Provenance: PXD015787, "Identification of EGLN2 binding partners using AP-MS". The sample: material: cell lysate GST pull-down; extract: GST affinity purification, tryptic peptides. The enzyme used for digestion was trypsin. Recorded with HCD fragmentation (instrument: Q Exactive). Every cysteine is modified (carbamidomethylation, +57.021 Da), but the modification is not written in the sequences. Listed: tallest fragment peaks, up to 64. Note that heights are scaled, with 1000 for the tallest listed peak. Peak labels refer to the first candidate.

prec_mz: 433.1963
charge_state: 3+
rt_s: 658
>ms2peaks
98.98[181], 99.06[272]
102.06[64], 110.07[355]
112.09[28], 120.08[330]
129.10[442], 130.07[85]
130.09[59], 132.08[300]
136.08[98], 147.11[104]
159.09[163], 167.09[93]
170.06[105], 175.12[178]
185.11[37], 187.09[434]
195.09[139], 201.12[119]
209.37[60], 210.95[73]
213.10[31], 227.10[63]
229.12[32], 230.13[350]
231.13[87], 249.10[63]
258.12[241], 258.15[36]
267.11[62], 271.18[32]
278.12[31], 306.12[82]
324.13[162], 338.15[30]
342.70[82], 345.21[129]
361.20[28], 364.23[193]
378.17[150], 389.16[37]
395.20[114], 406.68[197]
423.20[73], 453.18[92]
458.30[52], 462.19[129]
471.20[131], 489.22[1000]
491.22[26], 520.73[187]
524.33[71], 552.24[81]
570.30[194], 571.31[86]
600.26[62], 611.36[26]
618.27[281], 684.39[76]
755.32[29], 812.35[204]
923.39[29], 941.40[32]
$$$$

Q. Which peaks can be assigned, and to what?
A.
y1 175.12
y4 489.22
y5 618.27
y6 755.32
y6++ 378.17
y7 812.35
y7++ 406.68
y8 941.40
y8++ 471.20
y9++ 520.73
b2 258.12
y5-H2O 600.26
y8-H2O 923.39
y8-H2O++ 462.19
a2 230.13
int. GH-CO 167.09
int. GH 195.09
int. VE-CO 201.12
int. EP 227.10
int. VE 229.12
int. HE-H2O 249.10
int. HE 267.11
int. EGH-H2O 306.12
int. EGH 324.13
int. VEGH 423.20
imm E 102.06
imm H 110.07
imm R-NH3 112.09
imm W 159.09

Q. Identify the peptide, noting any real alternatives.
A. AWVEGHEPGCR [very high]

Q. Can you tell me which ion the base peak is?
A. m/z 489.22 is due to y4, that is, the last 4 residues (PGCR), charge 1+.